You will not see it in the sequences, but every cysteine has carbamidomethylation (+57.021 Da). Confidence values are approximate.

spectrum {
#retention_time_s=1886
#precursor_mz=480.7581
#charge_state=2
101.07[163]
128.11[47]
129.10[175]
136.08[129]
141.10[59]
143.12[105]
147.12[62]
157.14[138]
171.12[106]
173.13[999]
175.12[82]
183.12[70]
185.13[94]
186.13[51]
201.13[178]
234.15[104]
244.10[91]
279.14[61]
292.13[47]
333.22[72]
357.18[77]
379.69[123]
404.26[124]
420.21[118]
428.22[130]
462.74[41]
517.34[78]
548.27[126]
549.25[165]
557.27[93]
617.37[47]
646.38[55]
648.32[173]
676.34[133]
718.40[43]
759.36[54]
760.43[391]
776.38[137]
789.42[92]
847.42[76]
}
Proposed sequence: LAQVENMR, near certain, 99%
Molecular formula: C39H69N13O13S
Calculated monoisotopic mass: 959.4859 Da
Bonds covered: 6 of 7
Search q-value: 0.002
Organism: Brochothrix thermosphacta
Precursor neutral mass: 959.502 Da
Stretches of unproven order: N6-M7
Peak labels:
m/z 648.32: y5
m/z 549.25: y4
m/z 101.07: immonium Q
m/z 157.14: a2
m/z 776.38: y6
m/z 428.22: internal AQVE
m/z 379.69: y6-H2O(2+)
m/z 420.21: y3
m/z 185.13: b2
m/z 175.12: y1
m/z 357.18: internal QVE
m/z 847.42: y7
m/z 759.36: y6-NH3
Probably co-isolated: TVNEIAVSK (2+), giving y1 147.12, b2 201.13, y2 234.15, y3 333.22, y4 404.26, y5 517.34, y6 646.38, y7 760.43

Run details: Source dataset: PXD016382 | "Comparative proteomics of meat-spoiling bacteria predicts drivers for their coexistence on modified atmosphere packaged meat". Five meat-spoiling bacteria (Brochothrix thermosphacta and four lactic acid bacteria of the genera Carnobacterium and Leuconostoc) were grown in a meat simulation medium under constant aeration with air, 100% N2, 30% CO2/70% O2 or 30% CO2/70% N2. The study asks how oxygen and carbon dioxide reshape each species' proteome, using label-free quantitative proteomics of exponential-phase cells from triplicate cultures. Sample details: material: bacterial cells; medium: meat simulation medium; time: exponential growth phase. The proteins underwent trypsin digestion. Spectra from Q Exactive HF-X, fragmentation method HCD.